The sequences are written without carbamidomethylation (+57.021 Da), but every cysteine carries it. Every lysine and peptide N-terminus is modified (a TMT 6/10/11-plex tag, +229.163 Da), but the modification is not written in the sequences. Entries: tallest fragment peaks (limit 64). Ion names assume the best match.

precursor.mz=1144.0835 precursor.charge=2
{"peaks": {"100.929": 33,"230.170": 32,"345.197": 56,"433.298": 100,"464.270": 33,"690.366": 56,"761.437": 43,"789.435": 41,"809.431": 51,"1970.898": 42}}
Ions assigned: 433.298: y2, 809.431: y5, 345.197: b1, 690.366: b4, 789.435: b5, 464.270: a2, 761.437: a5, 230.170: cleaved tag
Putative peptide: DFPTVPYSNLDFNDGK
Confidence: highly likely
Modified residues: only the fixed ones | Calculated mass: 2286.1574 Da | Matched intensity: 85% | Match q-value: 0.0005 | From protein: Alpha-amylase (amy2a, Q6P5J0) | Species: Danio rerio | Stretches of unproven order: F2-T4, P6-D11, F12-D14, G15-K16

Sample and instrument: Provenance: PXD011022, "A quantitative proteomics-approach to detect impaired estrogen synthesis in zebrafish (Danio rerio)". The material is from Danio rerio. Enzyme used for proteolysis: trypsin. The mass spectrometer was Q Exactive.